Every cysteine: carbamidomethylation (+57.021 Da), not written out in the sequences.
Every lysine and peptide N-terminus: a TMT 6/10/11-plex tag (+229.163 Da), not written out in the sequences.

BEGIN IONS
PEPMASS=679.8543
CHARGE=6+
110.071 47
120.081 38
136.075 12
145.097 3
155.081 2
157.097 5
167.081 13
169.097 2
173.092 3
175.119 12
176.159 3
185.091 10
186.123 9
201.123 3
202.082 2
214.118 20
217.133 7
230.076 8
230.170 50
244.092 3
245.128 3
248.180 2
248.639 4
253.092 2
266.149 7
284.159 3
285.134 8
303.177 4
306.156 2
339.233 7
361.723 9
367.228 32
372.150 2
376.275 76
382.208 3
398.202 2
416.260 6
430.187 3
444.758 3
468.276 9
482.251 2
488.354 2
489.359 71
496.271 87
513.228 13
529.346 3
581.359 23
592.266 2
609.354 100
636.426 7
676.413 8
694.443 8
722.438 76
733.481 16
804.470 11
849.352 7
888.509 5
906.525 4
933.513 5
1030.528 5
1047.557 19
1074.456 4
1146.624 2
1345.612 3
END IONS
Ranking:
- HELLPSVNDITAVGPAHFYATNDHYFSDPFLK - fairly high
Mods: only the fixed ones
Molecular formula: C184[13C]8H279N43[15N]2O53
Calculated mass: 4073.0729 Da
Precursor error: +2.3 ppm
Explained intensity: 88%
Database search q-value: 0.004
Source protein: Serum paraoxonase/arylesterase 2 (PON2, Q15165)
Protein's organism: Homo sapiens
Observed mass: 4073.082 Da
Residues the ladder does not order: P5-S6, V7-F26, S27-D28
Peak annotations: 376.275: y1 | 489.359: y2 | 636.426: y3 | 733.481: y4 | 468.276: y6 2+ | 367.228: b1 | 496.271: b2 | 248.639: b2 2+ | 609.354: b3 | 722.438: b4 | 361.723: b4 2+ | 906.525: b6 | 888.509: b6-H2O | 444.758: b6-H2O 2+ | 339.233: a1 | 581.359: a3 | 694.443: a4 | 145.097: internal-TA-CO | 155.081: internal-GP | 157.097: internal-VG | 167.081: internal-PS-H2O | 169.097: internal-PA | 173.092: internal-TA | 185.091: internal-PS | 186.123: internal-VN-CO | 202.082: internal-ND-CO | 214.118: internal-VN | 217.133: internal-PF-CO | 230.076: internal-ND | 245.128: internal-PF | 253.092: internal-DH | 266.149: internal-PSV-H2O | 284.159: internal-PSV | 285.134: internal-HF | 306.156: internal-PAH | 398.202: internal-PSVN | 513.228: internal-PSVND | 110.071: H immonium | 120.081: F immonium | 136.075: Y immonium | 230.170: intact tag

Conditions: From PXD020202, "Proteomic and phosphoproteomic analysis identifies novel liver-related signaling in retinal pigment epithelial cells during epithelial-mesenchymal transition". Sample: Homo sapiens. Sample details: strain: hiPSC-derived retinal pigment epithelium (from IMR-90 fibroblast iPSCs); material: cells. Protein cleavage by trypsin. The data come from Q Exactive. The peak lists were processed by MaxQuant, which moves fragments of known charge to their 1+ m/z.